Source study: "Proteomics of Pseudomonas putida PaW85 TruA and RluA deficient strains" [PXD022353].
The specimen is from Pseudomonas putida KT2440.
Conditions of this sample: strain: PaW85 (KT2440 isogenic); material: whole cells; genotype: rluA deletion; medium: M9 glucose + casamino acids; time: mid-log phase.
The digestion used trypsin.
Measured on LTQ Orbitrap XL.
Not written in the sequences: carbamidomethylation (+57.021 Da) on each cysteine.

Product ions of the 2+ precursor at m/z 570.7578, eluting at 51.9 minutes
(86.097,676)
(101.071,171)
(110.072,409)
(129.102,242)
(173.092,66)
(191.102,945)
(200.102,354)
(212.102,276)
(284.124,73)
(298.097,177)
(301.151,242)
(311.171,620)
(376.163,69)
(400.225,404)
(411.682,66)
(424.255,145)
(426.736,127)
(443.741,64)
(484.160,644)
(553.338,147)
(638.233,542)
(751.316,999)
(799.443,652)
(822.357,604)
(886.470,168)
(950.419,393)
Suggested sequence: HCGEPGLAQTA (0.99)
PTMs: only the fixed ones
Elemental formula: C46H73N15O17S
Error: -1.7 ppm
Share of listed intensity explained: 69%
Organism: Pseudomonas putida
Observed mass: 1139.501 Da
Residues the ladder does not order: H1-C2, G3-E4, P5-G6, T10-A11
Interpreted peaks: 86.10: immonium L/I; 101.07: immonium Q; 110.07: immonium H; 173.09: y2-H2O; 191.10: y2; 200.10: int(AQ); 284.12: int(GEP); 298.10: b2; 301.15: y3-H2O; 376.16: b7^2+; 411.68: b8^2+; 484.16: b4; 638.23: b6; 751.32: b7; 822.36: b8; 950.42: b9